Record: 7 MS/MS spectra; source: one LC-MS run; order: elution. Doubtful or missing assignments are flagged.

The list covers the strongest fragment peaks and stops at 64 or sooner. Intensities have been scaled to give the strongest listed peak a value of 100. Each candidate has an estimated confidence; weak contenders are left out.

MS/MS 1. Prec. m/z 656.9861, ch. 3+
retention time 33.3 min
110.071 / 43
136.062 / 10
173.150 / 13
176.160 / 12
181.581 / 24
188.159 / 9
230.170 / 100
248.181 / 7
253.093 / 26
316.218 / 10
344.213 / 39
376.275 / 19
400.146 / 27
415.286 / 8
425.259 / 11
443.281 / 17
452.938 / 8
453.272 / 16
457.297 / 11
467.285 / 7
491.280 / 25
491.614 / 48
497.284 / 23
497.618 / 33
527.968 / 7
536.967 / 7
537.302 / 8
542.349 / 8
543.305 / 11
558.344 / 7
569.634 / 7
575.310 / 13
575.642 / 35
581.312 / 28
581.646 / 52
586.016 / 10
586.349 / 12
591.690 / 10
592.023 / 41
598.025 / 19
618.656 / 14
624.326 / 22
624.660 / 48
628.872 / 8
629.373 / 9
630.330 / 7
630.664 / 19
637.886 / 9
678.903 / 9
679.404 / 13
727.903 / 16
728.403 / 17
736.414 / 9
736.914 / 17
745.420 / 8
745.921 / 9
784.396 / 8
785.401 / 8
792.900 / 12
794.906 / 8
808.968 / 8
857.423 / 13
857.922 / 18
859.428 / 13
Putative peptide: [+229.1629]-NLTS[+79.9663]K[+229.1629]RDTDHDE
Certainty: 45%
Other possibilities: [+229.1629]-NLTSK[+229.1629]RDT[+79.9663]DHDE (confidence 40%); another sequence or form (confidence 15%)
The doubt is over which residue is modified.
What each peak is for the first candidate: 230.170 cleaved tag, 624.660 precursor-H3PO4+++ 13C, 110.071 imm. H, 344.213 b1, 400.146 y3, 624.326 precursor-H3PO4+++, 679.404 b8-H3PO4++ 13C, 457.297 b2, 316.218 a1, 678.903 b8-H3PO4++, 736.414 b9-H3PO4++, 785.401 b9++, 558.344 b3

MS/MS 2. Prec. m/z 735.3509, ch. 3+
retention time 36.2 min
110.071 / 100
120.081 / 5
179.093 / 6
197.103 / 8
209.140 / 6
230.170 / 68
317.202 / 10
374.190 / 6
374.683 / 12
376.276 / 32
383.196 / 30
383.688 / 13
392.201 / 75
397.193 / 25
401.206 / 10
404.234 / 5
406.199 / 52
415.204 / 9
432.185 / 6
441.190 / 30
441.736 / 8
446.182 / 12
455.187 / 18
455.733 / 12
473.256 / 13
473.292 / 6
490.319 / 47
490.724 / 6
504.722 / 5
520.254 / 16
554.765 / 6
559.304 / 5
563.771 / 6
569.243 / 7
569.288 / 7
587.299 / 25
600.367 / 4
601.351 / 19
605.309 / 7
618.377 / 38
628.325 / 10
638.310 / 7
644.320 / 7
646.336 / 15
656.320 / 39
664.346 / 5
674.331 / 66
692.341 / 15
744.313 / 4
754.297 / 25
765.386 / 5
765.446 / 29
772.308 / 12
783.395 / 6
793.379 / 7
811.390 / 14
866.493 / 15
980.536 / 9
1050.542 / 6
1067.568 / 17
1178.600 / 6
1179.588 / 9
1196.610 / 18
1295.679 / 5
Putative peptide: [+229.1629]-SSS[+79.9663]NSHVESNTFQNK[+229.1629]
Certainty: 75%
Other possibilities: [+229.1629]-SSSNS[+79.9663]HVESNTFQNK[+229.1629] (confidence 20%)
The doubt is over which residue is modified.
What each peak is for the first candidate: 110.071 imm. H, 230.170 cleaved tag, 674.331 b5-H3PO4, 406.199 b6-H3PO4++, 490.319 y2, 618.377 y3, 376.276 y1, 765.446 y4, 754.297 b5-H2O, 587.299 b4-H3PO4, 601.351 y3-NH3, 1196.610 y8, 455.187 b6++, 1067.568 y7, 520.254 b8-H3PO4++, 866.493 y5, 811.390 b6-H3PO4, 473.256 b3-H3PO4, 772.308 b5, 455.733 b7-H3PO4++, 446.182 b6-H2O++, 317.202 b1, 980.536 y6, 1179.588 y8-NH3, 569.243 b8++, 473.292 y2-NH3, 1178.600 y8-H2O, 1050.542 y7-NH3, 563.771 b9-H3PO4++, 404.234 b2, 504.722 b7++, 120.081 imm. F, 1295.679 y9, 744.313 a5, 600.367 y3-H2O

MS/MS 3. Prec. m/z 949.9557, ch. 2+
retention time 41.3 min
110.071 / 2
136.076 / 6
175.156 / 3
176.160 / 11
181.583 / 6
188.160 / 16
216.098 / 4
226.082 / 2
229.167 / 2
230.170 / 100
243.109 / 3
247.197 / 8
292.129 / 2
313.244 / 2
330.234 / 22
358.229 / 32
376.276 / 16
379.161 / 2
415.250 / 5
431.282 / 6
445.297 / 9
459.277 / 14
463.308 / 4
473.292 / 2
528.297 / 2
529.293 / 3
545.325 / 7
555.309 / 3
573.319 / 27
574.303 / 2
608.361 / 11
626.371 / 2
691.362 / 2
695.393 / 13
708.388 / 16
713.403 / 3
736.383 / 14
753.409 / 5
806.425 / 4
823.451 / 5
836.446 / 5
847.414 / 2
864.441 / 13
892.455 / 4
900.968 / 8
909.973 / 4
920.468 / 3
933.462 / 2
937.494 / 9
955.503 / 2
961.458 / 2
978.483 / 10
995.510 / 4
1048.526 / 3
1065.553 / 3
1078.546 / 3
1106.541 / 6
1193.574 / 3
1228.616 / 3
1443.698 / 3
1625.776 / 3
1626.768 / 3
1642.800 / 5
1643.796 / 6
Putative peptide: [+229.1629]-QTNYQNQS[+79.9663]YSK[+229.1629]
Certainty: 60%
Other possibilities: [+229.1629]-QTNYQNQSYS[+79.9663]K[+229.1629] (confidence 40%)
The doubt is over which residue is modified.
What each peak is for the first candidate: 230.170 cleaved tag, 358.229 b1, 573.319 b3, 330.234 a1, 708.388 a4, 376.276 y1, 459.277 b2, 736.383 b4, 695.393 y4-H3PO4, 864.441 b5, 608.361 y3-H2O, 978.483 b6, 445.297 y2-H2O, 937.494 y6-H3PO4, 900.968 precursor-H3PO4++, 545.325 a3, 136.076 imm. Y, 431.282 a2, 1106.541 b7, 836.446 a5, 823.451 y5-H3PO4, 216.098 internal TN, 463.308 y2, 1065.553 y7-H3PO4, 1443.698 y10-H3PO4, 555.309 b3-H2O, 243.109 internal QN, 1078.546 a7, 1228.616 y8-H3PO4, 961.458 b6-NH3, 847.414 b5-NH3, 626.371 y3, 292.129 internal YQ, 379.161 internal TNY

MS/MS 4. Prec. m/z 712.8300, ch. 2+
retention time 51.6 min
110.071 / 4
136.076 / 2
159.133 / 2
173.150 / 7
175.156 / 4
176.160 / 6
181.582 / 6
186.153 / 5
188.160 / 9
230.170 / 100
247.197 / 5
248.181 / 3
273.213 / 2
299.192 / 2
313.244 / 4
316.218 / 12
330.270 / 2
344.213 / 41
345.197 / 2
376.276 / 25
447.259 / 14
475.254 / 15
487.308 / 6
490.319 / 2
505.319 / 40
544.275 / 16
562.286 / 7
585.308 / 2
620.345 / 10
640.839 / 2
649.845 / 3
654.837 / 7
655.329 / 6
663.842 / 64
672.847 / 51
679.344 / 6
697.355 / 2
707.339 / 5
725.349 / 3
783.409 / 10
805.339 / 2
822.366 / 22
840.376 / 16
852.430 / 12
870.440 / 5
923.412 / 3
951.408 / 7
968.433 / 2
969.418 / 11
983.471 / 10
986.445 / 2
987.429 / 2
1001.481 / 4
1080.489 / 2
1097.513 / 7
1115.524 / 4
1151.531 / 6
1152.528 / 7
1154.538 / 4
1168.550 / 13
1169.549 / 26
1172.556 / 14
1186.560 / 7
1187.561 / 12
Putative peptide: [+229.1629]-NMS[+79.9663]YDEK[+229.1629]
Certainty: 99%
What each peak is: 230.170 cleaved tag, 663.842 precursor-H3PO4++, 344.213 b1, 505.319 y2, 376.276 y1, 822.366 b5-H3PO4, 544.275 b3-H3PO4, 475.254 b2, 447.259 a2, 316.218 a1, 852.430 y5-H3PO4, 783.409 y4, 983.471 y6-H3PO4, 620.345 y3, 951.408 b6-H3PO4, 487.308 y2-H2O, 707.339 b4-H3PO4, 136.076 imm. Y

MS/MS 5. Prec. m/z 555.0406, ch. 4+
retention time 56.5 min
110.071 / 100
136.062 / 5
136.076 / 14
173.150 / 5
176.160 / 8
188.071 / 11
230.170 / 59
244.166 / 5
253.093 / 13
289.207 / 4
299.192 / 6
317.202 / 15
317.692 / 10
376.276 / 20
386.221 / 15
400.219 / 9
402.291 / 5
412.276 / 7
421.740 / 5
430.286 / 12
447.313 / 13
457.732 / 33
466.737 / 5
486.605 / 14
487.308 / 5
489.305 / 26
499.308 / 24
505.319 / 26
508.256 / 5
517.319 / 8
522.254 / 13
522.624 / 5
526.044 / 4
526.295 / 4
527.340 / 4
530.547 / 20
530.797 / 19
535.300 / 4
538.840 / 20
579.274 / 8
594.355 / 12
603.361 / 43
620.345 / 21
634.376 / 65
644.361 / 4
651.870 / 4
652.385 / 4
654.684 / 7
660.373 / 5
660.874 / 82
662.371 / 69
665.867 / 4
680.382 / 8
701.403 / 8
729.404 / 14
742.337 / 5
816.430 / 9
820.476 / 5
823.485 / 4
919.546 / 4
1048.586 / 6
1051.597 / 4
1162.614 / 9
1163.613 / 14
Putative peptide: [+229.1629]-SLS[+79.9663]YHDEVK[+229.1629]DEK[+229.1629]
Certainty: 90%
Other possibilities: [+229.1629]-S[+79.9663]LSYHDEVK[+229.1629]DEK[+229.1629] (confidence 5%)
The doubt is over which residue is modified.
What each peak is for the first candidate: 110.071 imm. H, 660.874 y7++, 662.371 b4-H3PO4, 230.170 cleaved tag, 603.361 y6++, 457.732 b6-H3PO4++, 505.319 y2, 489.305 y4++, 499.308 b3-H3PO4, 620.345 y3, 376.276 y1, 538.840 y5++, 530.547 precursor-H3PO4++++, 530.797 precursor-H3PO4++++ 13C, 317.202 b1, 136.076 imm. Y, 729.404 y8++, 486.605 y8+++, 522.254 b7-H3PO4++, 253.093 internal HD, 430.286 b2, 594.355 y6-H2O++, 400.219 b5-H3PO4++, 579.274 b3-H2O, 701.403 internal DEVK[+229.1629], 412.276 b2-H2O, 742.337 b4-H2O, 487.308 y2-H2O, 402.291 a2, 651.870 y7-H2O++, 289.207 a1

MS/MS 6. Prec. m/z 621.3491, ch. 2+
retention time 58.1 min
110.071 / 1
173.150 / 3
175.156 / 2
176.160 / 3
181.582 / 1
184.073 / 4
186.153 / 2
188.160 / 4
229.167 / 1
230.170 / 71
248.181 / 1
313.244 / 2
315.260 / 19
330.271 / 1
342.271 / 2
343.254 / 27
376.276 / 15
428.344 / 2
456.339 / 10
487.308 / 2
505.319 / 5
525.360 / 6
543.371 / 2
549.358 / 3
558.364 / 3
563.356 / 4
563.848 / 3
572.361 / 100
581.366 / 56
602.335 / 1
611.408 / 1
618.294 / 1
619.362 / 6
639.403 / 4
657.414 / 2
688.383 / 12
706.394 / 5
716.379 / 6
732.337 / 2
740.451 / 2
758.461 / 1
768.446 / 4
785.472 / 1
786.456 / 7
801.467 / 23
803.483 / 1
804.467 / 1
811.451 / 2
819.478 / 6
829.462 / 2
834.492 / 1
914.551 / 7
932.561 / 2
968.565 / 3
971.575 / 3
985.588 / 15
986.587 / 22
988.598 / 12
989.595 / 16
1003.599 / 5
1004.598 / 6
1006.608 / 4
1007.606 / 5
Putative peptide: [+229.1629]-IIGT[+79.9663]DGK[+229.1629]
Certainty: 85%
Other possibilities: another sequence or form (confidence 15%)
What each peak is: 572.361 precursor-H3PO4++, 230.170 cleaved tag, 343.254 b1, 801.467 y6-H3PO4, 315.260 a1, 376.276 y1, 688.383 y5-H3PO4, 456.339 b2, 768.446 b6-H3PO4, 428.344 a2

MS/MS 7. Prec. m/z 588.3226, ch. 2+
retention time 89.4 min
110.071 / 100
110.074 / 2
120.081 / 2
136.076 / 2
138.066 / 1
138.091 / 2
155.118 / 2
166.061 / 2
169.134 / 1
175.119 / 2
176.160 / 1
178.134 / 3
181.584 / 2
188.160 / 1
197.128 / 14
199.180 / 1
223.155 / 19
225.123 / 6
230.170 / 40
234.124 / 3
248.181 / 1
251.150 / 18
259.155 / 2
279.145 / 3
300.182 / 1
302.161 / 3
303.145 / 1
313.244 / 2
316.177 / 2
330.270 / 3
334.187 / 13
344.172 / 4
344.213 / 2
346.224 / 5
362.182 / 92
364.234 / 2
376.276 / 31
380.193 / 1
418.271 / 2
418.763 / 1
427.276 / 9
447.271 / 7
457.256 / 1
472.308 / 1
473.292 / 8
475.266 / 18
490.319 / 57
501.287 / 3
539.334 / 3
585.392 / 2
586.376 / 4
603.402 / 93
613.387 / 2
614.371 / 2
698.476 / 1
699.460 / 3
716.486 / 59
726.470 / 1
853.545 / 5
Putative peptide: [+42.0106]-S[+79.9663]IHLLNK[+229.1629]
Certainty: 50%
Other possibilities: [+42.0106]-S[+79.9663]IHILNK[+229.1629] (confidence 50%)
Leucine and isoleucine cannot be told apart here.
What each peak is for the first candidate: 110.071 imm. H, 603.402 y3, 362.182 b3-H3PO4, 716.486 y4, 490.319 y2, 230.170 cleaved tag, 376.276 y1, 223.155 internal IH-CO, 251.150 internal IH, 475.266 b4-H3PO4, 427.276 y5++, 473.292 y2-NH3, 225.123 b2-H3PO4, 853.545 y5, 586.376 y3-NH3, 539.334 precursor-H3PO4++, 699.460 y4-NH3, 364.234 internal IHL, 585.392 y3-H2O, 472.308 y2-H2O, 418.763 y5-NH3++, 698.476 y4-H2O

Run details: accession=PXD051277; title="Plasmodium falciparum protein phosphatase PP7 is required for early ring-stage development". The sample comes from Plasmodium falciparum 3D7. Saponin-lysed schizont pellets, urea lysis, LysC/trypsin digestion, TMT10plex labelling and pooling, SMOAC (TiO2 then Fe-NTA) phosphopeptide enrichment, basic reversed-phase fractionation; Orbitrap Eclipse with HCD MS2 or SPS-MS3 acquisition. Recorded for this sample: strain: 3D7 DiCre PP7-HA:loxP; material: schizonts (saponin-lysed parasite pellet); medium: RPMI 1640 with Albumax II in human erythrocytes; extract: SMOAC phosphopeptide enrichment, basic reversed-phase fractionation; tmt channels: vehicle (DMSO) vs rapamycin-induced PP7 disruption, 5 each; fraction: fraction 4. The digesting enzyme was trypsin. Instrument and fragmentation method: Orbitrap Eclipse, HCD.